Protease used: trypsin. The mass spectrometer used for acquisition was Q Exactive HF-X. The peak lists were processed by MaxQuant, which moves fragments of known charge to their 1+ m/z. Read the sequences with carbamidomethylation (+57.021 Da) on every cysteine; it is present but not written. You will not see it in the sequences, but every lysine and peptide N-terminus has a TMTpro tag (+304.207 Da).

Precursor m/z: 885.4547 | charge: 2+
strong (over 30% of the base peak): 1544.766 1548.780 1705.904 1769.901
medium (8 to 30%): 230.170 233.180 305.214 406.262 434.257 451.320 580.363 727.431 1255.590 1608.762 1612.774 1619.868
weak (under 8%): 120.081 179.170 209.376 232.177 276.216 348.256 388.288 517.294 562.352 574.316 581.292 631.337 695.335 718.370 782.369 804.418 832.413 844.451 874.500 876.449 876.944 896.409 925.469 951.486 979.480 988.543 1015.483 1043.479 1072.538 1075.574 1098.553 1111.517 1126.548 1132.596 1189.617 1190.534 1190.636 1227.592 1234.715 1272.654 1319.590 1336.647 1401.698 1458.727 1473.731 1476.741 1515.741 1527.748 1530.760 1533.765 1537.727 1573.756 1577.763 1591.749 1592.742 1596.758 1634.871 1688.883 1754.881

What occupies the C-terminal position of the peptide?
K = lysine.

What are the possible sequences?
1) EM(+15.99)GGSNFFEK, 0.99

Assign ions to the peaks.
- 120.081: imm(F)
- 305.214: intact tag
- 406.262: a1
- 434.257: b1
- 451.320: y1
- 517.294: b2-64
- 562.352: y2-18
- 574.316: b3-64
- 580.363: y2
- 581.292: b2
- 631.337: b4-64
- 695.335: b4
- 718.370: b5-64
- 727.431: y3
- 782.369: b5
- 832.413: b6-64
- 874.500: y4
- 876.449: parent-18(2+)
- 876.944: parent-17(2+)
- 896.409: b6
- 979.480: b7-64
- 988.543: y5
- 1015.483: a7
- 1043.479: b7
- 1075.574: y6
- 1126.548: b8-64
- 1132.596: y7
- 1189.617: y8
- 1255.590: b9-64
- 1272.654: y9-64
- 1319.590: b9
- 1336.647: y9
- 1769.901: parent